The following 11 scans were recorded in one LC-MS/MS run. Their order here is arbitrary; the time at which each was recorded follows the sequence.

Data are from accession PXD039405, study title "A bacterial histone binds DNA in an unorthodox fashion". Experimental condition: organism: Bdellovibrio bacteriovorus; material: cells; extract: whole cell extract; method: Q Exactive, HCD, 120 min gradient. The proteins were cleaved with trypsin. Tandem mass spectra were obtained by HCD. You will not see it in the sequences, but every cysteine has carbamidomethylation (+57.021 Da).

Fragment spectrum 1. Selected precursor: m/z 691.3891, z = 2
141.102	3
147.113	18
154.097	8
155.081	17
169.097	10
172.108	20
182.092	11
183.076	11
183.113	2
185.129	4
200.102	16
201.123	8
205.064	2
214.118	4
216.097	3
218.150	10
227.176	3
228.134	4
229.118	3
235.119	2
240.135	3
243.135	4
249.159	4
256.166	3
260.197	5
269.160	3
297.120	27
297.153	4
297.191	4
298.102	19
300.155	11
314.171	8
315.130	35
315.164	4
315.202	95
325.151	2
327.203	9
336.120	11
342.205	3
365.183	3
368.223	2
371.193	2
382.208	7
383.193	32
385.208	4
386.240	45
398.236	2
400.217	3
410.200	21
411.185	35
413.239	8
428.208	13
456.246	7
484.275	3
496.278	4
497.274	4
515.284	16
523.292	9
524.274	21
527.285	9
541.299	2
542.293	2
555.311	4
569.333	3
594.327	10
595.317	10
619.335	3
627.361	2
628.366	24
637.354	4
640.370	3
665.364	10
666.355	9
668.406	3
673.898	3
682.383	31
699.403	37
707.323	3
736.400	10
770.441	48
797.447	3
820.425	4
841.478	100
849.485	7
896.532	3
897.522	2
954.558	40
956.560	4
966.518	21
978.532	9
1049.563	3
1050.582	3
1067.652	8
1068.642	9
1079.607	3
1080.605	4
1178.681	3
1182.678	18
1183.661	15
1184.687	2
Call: QADLLAAALEAPAK [very strong, 99%]
Matched peaks: 147.113 is y1, 218.150 is y2, 315.202 is y3, 386.240 is y4, 515.284 is y5, 628.366 is y6, 699.403 is y7, 770.441 is y8, 841.478 is y9, 954.558 is y10, 1067.652 is y11, 1182.678 is y12, 627.361 is y13++, 200.102 is b2, 315.130 is b3, 541.299 is b5, 201.123 is y2-NH3, 297.191 is y3-H2O, 497.274 is y5-H2O, 182.092 is b2-H2O, 183.076 is b2-NH3, 297.120 is b3-H2O, 298.102 is b3-NH3, 410.200 is b4-H2O, 411.185 is b4-NH3, 523.292 is b5-H2O, 524.274 is b5-NH3, 594.327 is b6-H2O, 665.364 is b7-H2O, 736.400 is b8-H2O, 849.485 is b9-H2O, 978.532 is b10-H2O, 1049.563 is b11-H2O, 172.108 is a2, 682.383 is p-H2O++, 141.102 is int(AP-CO), 169.097 is int(AP), 185.129 is int(LA), 214.118 is int(AAA), 227.176 is int(LL), 229.118 is int(DL), 240.135 is int(APA), 243.135 is int(LE), 256.166 is int(LAA), 300.155 is int(ADL), 314.171 is int(ALE), 327.203 is int(LAAA), 342.205 is int(DLL), 385.208 is int(AALE), 413.239 is int(ADLL)
Elution time: 119.0 minutes

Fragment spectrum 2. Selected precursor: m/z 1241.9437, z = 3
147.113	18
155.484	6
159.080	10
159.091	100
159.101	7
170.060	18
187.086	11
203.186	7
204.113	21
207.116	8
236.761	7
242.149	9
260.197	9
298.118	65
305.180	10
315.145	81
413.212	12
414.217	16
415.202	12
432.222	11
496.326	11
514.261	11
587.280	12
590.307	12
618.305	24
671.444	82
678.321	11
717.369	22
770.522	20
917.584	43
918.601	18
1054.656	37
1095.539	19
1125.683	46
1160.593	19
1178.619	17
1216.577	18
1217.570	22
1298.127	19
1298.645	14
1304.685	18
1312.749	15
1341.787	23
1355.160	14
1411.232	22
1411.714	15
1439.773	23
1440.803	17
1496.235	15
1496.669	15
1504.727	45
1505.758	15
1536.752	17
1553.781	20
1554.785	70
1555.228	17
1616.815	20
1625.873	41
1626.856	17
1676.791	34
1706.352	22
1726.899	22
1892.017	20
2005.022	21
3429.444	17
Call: WQFGVVGNQLYNQGENYTADQADAHFVGLQLLK [very strong, 99%]
Matched peaks: 147.113 is y1, 260.197 is y2, 671.444 is y6, 770.522 is y7, 917.584 is y8, 1054.656 is y9, 1125.683 is y10, 1439.773 is y13, 1625.873 is y15, 1726.899 is y16, 1095.539 is y20++, 1216.577 is y22++, 1298.127 is y23++, 1553.781 is y28++, 315.145 is b2, 618.305 is b5, 717.369 is b6, 298.118 is b2-NH3, 590.307 is a5, 242.149 is int(QL), 413.212 is int(GNQL), 432.222 is int(QFGV), 159.091 is immonium W
Elution time: 131.8 minutes

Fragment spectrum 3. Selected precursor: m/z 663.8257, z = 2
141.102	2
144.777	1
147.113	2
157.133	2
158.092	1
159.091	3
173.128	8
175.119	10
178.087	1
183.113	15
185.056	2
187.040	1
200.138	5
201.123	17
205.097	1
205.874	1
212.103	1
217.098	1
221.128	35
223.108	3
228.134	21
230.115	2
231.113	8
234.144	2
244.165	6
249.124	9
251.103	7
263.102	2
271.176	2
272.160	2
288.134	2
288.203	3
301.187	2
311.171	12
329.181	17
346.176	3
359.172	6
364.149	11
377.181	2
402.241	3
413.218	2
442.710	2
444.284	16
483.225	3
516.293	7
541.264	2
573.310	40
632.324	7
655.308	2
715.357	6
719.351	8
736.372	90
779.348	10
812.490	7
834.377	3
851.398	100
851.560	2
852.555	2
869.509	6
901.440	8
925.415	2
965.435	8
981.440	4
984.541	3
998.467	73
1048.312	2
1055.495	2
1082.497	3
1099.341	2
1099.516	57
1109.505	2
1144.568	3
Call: GAVTFDYGNNLR [very strong, 99%]
Matched peaks: 175.119 is y1, 288.203 is y2, 402.241 is y3, 516.293 is y4, 573.310 is y5, 736.372 is y6, 851.398 is y7, 998.467 is y8, 1099.516 is y9, 228.134 is b3, 329.181 is b4, 158.092 is y1-NH3, 271.176 is y2-NH3, 719.351 is y6-NH3, 834.377 is y7-NH3, 981.440 is y8-NH3, 1082.497 is y9-NH3, 311.171 is b4-H2O, 200.138 is a3, 301.187 is a4, 655.308 is p-NH3++, 173.128 is int(VT-CO), 183.113 is int(VT-H2O), 201.123 is int(VT), 221.128 is int(TF-CO), 231.113 is int(TF-H2O), 249.124 is int(TF), 263.102 is int(FD), 272.160 is int(AVT), 364.149 is int(TFD)
Elution time: 89.9 minutes

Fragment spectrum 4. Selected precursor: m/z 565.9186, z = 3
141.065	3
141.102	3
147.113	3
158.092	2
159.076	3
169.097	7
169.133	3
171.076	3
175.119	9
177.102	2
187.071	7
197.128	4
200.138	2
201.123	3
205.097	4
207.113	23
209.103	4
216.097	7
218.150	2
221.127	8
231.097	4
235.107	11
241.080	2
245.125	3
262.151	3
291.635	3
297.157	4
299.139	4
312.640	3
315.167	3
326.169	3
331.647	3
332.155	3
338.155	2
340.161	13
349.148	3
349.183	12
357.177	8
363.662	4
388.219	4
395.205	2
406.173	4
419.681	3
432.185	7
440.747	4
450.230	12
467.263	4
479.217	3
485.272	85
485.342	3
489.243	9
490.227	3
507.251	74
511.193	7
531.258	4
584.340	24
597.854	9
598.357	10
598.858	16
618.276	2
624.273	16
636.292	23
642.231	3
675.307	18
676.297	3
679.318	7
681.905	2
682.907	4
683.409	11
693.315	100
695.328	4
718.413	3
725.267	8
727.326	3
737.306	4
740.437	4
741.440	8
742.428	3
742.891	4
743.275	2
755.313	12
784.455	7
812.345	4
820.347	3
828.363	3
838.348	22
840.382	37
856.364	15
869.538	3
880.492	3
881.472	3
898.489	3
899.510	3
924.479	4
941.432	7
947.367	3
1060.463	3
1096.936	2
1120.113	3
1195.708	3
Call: LGSHNDMTFGEGTSSR [very strong, 99%]
Matched peaks: 175.119 is y1, 262.151 is y2, 349.183 is y3, 450.230 is y4, 507.251 is y5, 636.292 is y6, 693.315 is y7, 840.382 is y8, 941.432 is y9, 395.205 is b4, 624.273 is b6, 312.640 is b6++, 755.313 is b7, 856.364 is b8, 158.092 is y1-NH3, 245.125 is y2-NH3, 332.155 is y3-NH3, 489.243 is y5-H2O, 490.227 is y5-NH3, 675.307 is y7-H2O, 338.155 is y7-H2O++, 737.306 is b7-H2O, 838.348 is b8-H2O, 419.681 is b8-H2O++, 828.363 is a8, 141.065 is int(GT-H2O), 159.076 is int(GT), 177.102 is int(FG-CO), 187.071 is int(GE), 205.097 is int(FG)
Elution time: 57.3 minutes

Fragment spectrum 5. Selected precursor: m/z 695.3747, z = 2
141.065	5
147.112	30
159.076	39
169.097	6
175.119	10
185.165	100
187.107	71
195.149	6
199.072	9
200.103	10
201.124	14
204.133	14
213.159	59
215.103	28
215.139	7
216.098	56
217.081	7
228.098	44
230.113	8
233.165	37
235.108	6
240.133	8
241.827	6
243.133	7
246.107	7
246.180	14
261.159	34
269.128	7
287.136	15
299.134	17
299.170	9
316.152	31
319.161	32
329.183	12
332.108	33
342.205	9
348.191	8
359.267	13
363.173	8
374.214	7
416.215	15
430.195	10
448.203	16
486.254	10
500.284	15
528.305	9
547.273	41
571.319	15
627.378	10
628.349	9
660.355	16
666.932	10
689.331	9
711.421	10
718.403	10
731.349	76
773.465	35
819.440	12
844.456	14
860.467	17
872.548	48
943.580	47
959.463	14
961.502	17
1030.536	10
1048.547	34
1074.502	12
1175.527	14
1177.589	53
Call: VLESTSLIVEDGK [very strong, 99%]
Matched peaks: 147.112 is y1, 204.133 is y2, 319.161 is y3, 448.203 is y4, 547.273 is y5, 660.355 is y6, 860.467 is y8, 1048.547 is y10, 1177.589 is y11, 213.159 is b2, 342.205 is b3, 187.107 is y2-NH3, 430.195 is y4-H2O, 1030.536 is y10-H2O, 195.149 is b2-H2O, 185.165 is a2
Elution time: 93.0 minutes

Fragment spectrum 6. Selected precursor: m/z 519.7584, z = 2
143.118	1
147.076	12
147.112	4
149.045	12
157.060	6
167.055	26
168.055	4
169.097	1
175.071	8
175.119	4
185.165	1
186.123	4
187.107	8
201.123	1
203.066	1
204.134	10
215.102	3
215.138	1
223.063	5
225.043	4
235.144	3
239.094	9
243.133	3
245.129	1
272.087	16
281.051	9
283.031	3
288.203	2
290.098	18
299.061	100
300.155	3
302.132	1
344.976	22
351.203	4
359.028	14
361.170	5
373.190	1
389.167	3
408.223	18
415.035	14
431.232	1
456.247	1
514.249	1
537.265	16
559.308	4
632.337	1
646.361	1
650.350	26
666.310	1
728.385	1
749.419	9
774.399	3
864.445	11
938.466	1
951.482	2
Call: SSDVLEGFGK [very strong, 99%]
Matched peaks: 147.112 is y1, 204.134 is y2, 351.203 is y3, 408.223 is y4, 537.265 is y5, 650.350 is y6, 749.419 is y7, 864.445 is y8, 951.482 is y9, 175.071 is b2, 290.098 is b3, 389.167 is b4, 186.123 is y2-H2O, 187.107 is y2-NH3, 632.337 is y6-H2O, 157.060 is b2-H2O, 272.087 is b3-H2O, 147.076 is a2, 361.170 is a4, 300.155 is int(LEG), 302.132 is int(SDV)
Elution time: 87.3 minutes

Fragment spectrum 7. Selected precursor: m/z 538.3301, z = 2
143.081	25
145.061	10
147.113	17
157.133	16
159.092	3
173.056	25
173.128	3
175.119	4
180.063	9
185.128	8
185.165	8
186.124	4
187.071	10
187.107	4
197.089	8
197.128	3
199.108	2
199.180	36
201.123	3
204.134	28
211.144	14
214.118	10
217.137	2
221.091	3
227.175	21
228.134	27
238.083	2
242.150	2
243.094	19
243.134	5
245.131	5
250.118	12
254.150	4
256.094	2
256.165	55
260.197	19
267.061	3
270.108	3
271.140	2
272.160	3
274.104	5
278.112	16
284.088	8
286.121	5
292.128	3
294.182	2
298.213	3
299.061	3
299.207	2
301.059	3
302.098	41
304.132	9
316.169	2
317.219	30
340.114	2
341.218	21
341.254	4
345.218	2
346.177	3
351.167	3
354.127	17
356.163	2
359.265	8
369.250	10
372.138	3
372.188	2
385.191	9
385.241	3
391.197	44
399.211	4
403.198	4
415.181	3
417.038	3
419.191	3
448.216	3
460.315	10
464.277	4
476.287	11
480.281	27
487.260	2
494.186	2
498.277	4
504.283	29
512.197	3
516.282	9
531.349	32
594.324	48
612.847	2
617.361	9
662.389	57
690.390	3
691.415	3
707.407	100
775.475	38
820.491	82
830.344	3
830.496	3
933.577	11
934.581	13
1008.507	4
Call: AAILINYLGK [very strong, 99%]
Matched peaks: 147.113 is y1, 204.134 is y2, 317.219 is y3, 480.281 is y4, 594.324 is y5, 707.407 is y6, 820.491 is y7, 933.577 is y8, 143.081 is b2, 256.165 is b3, 369.250 is b4, 186.124 is y2-H2O, 187.107 is y2-NH3, 299.207 is y3-H2O, 341.254 is a4, 298.213 is int(AIL), 341.218 is int(LIN), 391.197 is int(INY), 448.216 is int(NYLG), 504.283 is int(LINY), 934.581 is y8 isotope
Another precursor seems to contribute: DGELMATVLK, 2+, precursor 538.79. Ions: 173.056 is b2, 260.197 is y2, 302.098 is b3, 359.265 is y3, 415.181 is b4, 460.315 is y4, 531.349 is y5, 662.389 is y6, 775.475 is y7
Elution time: 109.4 minutes

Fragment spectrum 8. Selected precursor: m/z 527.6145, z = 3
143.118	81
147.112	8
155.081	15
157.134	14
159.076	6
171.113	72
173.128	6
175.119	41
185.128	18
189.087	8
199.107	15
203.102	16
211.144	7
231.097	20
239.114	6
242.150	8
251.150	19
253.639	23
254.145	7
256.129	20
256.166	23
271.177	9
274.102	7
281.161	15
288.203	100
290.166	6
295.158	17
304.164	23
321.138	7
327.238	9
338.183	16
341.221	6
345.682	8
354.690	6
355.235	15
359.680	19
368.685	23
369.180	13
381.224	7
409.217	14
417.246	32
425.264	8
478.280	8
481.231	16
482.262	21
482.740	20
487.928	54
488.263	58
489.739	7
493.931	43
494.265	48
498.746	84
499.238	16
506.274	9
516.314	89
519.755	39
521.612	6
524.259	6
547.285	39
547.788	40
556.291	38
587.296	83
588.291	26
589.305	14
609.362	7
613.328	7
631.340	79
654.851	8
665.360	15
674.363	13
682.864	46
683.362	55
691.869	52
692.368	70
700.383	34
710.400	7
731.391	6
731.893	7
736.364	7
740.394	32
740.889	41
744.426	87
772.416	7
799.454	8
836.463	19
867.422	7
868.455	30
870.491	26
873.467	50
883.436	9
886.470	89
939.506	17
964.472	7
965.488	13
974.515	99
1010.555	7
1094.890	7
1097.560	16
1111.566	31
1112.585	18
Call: TPGTLHTELDVELR [very strong, 99%]
Matched peaks: 175.119 is y1, 288.203 is y2, 417.246 is y3, 516.314 is y4, 631.340 is y5, 744.426 is y6, 873.467 is y7, 974.515 is y8, 1111.566 is y9, 556.291 is y9++, 691.869 is y12++, 740.394 is y13++, 493.931 is y13+++, 199.107 is b2, 256.129 is b3, 304.164 is b6++, 354.690 is b7++, 271.177 is y2-NH3, 613.328 is y5-H2O, 547.285 is y9-H2O++, 682.864 is y12-H2O++, 731.391 is y13-H2O++, 589.305 is b6-H2O, 295.158 is b6-H2O++, 345.682 is b7-H2O++, 524.259 is b10-H2O++, 171.113 is a2, 521.612 is p-H2O+++, 155.081 is int(PG), 159.076 is int(GT), 203.102 is int(TE-CO), 231.097 is int(TE), 239.114 is int(HT), 251.150 is int(LH), 409.217 is int(GTLH), 506.274 is int(PGTLH), 494.265 is y13+++ isotope, 547.788 is y9-H2O++ isotope, 683.362 is y12-H2O++ isotope, 692.368 is y12++ isotope, 731.893 is y13-H2O++ isotope, 740.889 is y13++ isotope
Elution time: 87.1 minutes

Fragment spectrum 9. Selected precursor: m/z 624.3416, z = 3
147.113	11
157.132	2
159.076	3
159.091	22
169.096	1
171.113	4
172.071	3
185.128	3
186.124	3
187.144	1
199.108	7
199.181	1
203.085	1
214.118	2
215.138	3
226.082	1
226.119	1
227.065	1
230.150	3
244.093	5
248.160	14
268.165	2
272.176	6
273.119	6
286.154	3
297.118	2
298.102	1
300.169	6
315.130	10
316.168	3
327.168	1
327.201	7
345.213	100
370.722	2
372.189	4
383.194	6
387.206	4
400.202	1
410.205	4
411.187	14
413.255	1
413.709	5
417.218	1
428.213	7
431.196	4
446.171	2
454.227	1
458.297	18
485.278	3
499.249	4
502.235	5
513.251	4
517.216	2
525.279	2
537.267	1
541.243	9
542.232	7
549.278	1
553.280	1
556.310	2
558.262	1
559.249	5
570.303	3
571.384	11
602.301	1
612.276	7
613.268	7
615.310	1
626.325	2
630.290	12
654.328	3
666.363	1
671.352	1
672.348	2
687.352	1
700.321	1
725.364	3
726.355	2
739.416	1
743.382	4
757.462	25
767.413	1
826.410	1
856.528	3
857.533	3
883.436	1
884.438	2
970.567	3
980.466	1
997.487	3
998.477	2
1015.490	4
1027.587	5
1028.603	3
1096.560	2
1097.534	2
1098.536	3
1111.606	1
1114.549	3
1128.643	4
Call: QDALMALTGNVWLIPTK [very strong, 99%]
Matched peaks: 147.113 is y1, 248.160 is y2, 345.213 is y3, 458.297 is y4, 571.384 is y5, 757.462 is y6, 856.528 is y7, 970.567 is y8, 1027.587 is y9, 1128.643 is y10, 244.093 is b2, 315.130 is b3, 428.213 is b4, 559.249 is b5, 630.290 is b6, 743.382 is b7, 1015.490 is b10, 1114.549 is b11, 230.150 is y2-H2O, 327.201 is y3-H2O, 370.722 is y6-NH3++, 1111.606 is y10-NH3, 556.310 is y10-NH3++, 226.082 is b2-H2O, 227.065 is b2-NH3, 297.118 is b3-H2O, 298.102 is b3-NH3, 410.205 is b4-H2O, 411.187 is b4-NH3, 541.243 is b5-H2O, 542.232 is b5-NH3, 612.276 is b6-H2O, 613.268 is b6-NH3, 725.364 is b7-H2O, 726.355 is b7-NH3, 826.410 is b8-H2O, 883.436 is b9-H2O, 997.487 is b10-H2O, 1096.560 is b11-H2O, 1097.534 is b11-NH3, 157.132 is int(AL-CO), 159.076 is int(TG), 171.113 is int(PT-CO), 172.071 is int(GN), 185.128 is int(AL), 186.124 is int(NV-CO), 187.144 is int(LT-CO), 199.108 is int(PT), 203.085 is int(MA), 214.118 is int(NV), 215.138 is int(LT), 272.176 is int(WL-CO), 273.119 is int(TGN), 286.154 is int(VW), 300.169 is int(WL), 316.168 is int(ALM), 372.189 is int(TGNV), 387.206 is int(ALMA), 413.255 is int(WLI), 417.218 is int(MALT), 431.196 is int(DALM), 159.091 is immonium W, 857.533 is y7 isotope
Elution time: 137.2 minutes

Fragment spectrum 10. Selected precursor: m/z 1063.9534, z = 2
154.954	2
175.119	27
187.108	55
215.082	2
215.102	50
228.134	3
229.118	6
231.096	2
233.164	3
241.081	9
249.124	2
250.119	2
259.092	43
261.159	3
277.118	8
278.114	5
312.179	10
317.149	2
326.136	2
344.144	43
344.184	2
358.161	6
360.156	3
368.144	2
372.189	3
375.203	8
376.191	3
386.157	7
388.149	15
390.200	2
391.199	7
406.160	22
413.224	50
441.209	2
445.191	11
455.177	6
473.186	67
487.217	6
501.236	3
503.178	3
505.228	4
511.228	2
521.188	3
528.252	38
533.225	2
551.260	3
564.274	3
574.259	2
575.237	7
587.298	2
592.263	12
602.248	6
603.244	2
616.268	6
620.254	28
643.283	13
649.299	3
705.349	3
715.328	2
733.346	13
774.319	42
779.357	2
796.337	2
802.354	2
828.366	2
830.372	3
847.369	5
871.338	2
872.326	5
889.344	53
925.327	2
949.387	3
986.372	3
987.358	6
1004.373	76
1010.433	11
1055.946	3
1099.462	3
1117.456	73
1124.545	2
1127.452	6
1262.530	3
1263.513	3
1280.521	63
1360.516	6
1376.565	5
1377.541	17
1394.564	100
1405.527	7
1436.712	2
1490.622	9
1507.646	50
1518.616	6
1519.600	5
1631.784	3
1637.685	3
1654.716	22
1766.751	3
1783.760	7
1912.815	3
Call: DVEEFLNYLDDMDDTHR [very strong, 99%]
Matched peaks: 175.119 is y1, 312.179 is y2, 413.224 is y3, 528.252 is y4, 643.283 is y5, 774.319 is y6, 889.344 is y7, 1004.373 is y8, 1117.456 is y9, 1280.521 is y10, 1394.564 is y11, 1507.646 is y12, 1654.716 is y13, 1783.760 is y14, 1912.815 is y15, 215.102 is b2, 344.144 is b3, 473.186 is b4, 620.254 is b5, 733.346 is b6, 511.228 is y4-NH3, 871.338 is y7-H2O, 872.326 is y7-NH3, 1377.541 is y11-NH3, 1490.622 is y12-NH3, 1637.685 is y13-NH3, 326.136 is b3-H2O, 455.177 is b4-H2O, 602.248 is b5-H2O, 715.328 is b6-H2O, 187.108 is a2, 445.191 is a4, 592.263 is a5, 705.349 is a6, 228.134 is int(LN), 229.118 is int(VE), 231.096 is int(EE-CO), 233.164 is int(FL-CO), 241.081 is int(EE-H2O), 249.124 is int(EF-CO), 250.119 is int(NY-CO), 259.092 is int(EE), 261.159 is int(FL), 277.118 is int(EF), 278.114 is int(NY), 358.161 is int(VEE), 372.189 is int(EFL-H2O), 375.203 is int(FLN), 388.149 is int(EEF-H2O), 390.200 is int(EFL), 391.199 is int(LNY), 406.160 is int(EEF), 505.228 is int(VEEF)
Elution time: 136.2 minutes

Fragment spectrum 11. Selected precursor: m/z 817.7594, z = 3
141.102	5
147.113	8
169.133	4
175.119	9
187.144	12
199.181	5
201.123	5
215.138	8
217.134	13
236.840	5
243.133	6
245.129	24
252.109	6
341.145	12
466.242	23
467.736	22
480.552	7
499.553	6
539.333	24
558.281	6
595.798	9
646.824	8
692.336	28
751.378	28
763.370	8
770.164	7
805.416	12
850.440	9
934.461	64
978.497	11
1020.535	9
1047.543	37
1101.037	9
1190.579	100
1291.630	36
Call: HNITPEIELITPDQVNVAYER [very strong, 99%]
Matched peaks: 175.119 is y1, 751.378 is y6, 850.440 is y7, 978.497 is y8, 1190.579 is y10, 595.798 is y10++, 1291.630 is y11, 252.109 is b2, 466.242 is b4, 692.336 is b6, 805.416 is b7, 934.461 is b8, 467.736 is b8++, 1047.543 is b9, 187.144 is int(IT-CO), 215.138 is int(IT), 243.133 is int(EI), 341.145 is int(PDQ)
Elution time: 119.7 minutes